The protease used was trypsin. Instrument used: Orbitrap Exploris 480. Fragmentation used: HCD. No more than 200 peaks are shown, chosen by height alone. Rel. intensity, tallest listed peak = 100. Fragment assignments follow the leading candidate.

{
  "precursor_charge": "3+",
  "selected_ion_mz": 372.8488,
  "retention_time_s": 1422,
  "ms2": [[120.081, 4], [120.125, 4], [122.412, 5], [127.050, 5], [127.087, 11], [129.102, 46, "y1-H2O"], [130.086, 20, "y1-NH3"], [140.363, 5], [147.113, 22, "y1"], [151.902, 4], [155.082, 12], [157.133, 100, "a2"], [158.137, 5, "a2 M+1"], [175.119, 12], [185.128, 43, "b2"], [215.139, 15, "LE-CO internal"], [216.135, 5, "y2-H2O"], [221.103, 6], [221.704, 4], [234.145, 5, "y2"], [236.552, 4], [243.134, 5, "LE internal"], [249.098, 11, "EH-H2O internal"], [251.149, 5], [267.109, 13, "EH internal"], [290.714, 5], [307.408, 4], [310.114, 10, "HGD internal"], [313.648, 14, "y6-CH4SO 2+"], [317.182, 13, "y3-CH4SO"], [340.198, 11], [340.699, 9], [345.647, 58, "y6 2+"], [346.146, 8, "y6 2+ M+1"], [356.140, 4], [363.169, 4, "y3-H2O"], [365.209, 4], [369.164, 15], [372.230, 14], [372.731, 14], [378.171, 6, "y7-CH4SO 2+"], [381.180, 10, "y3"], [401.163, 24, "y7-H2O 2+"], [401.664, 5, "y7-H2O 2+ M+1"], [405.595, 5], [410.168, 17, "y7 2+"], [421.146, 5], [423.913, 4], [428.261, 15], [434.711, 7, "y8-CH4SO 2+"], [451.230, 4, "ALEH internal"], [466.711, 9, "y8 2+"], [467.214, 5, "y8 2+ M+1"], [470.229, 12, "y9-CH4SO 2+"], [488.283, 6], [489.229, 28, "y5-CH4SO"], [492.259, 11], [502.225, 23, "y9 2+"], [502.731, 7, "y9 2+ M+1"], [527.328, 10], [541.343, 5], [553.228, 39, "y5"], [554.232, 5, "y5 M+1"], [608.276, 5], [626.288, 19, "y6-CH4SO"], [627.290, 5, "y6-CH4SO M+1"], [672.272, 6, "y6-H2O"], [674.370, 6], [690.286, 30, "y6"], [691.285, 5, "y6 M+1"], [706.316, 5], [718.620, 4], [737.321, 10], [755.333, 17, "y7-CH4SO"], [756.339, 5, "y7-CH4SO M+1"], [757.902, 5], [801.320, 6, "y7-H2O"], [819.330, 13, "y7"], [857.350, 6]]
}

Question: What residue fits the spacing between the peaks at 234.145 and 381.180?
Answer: With a residue mass of 147.035, methionine (M) with oxidation matches the gap of 147.035.

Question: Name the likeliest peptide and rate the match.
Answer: LALEHGDM[Oxidation]SK (secure)

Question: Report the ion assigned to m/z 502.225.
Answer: That's y9 2+ at m/z 502.225, in other words the last 9 residues (ALEHGDMSK), charge 2+.

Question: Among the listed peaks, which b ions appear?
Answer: b2.

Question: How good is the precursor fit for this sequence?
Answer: The calculated m/z equals 372.8500; accordingly, the error equals -3.2 ppm.

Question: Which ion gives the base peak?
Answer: m/z 157.133 is identified as a2, representing the first 2 residues (LA), charge 1+, minus CO.